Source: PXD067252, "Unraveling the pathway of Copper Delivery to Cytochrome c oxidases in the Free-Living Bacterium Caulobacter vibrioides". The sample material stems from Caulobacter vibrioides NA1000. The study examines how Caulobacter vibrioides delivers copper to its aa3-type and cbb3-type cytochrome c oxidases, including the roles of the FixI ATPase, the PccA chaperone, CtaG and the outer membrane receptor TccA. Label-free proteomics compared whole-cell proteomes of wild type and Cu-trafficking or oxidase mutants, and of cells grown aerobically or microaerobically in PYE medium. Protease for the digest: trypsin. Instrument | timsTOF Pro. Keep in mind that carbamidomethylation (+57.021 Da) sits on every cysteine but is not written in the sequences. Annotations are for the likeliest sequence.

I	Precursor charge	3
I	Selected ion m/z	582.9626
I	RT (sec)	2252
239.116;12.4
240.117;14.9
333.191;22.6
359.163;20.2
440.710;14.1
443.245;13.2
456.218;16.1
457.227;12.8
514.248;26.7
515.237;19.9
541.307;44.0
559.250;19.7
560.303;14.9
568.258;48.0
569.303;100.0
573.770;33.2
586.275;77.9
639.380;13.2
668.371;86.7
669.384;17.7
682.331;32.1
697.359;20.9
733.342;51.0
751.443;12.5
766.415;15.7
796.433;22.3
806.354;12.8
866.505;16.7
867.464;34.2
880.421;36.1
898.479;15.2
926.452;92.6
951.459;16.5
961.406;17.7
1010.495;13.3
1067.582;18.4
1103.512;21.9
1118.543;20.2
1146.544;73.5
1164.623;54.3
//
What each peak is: 515.237 -> y4, 586.275 -> y5 +A, 733.342 -> y6 +F, 880.421 -> y7 +F, 440.710 -> y7(2+), 951.459 -> y8 +A, 359.163 -> b3 +SRD, 456.218 -> b4 +P, 569.303 -> b5 +L, 668.371 -> b6 +V, 796.433 -> b7 +Q, 867.464 -> b8 +A, 541.307 -> a5
Proposed peptides:
#1 SRDPLVQAFFACAHK 99%
Modified residues: only the fixed ones; Formula: C78H119N23O21S; Mass error: -0.7 ppm; Bonds covered: 9 of 14; Source protein: Tetratricopeptide repeat-containing 2OG-Fe(II) oxygenase (CCNA_02909, A0A0H3CAZ9); Location: 355-369; Precursor neutral mass: 1745.866 Da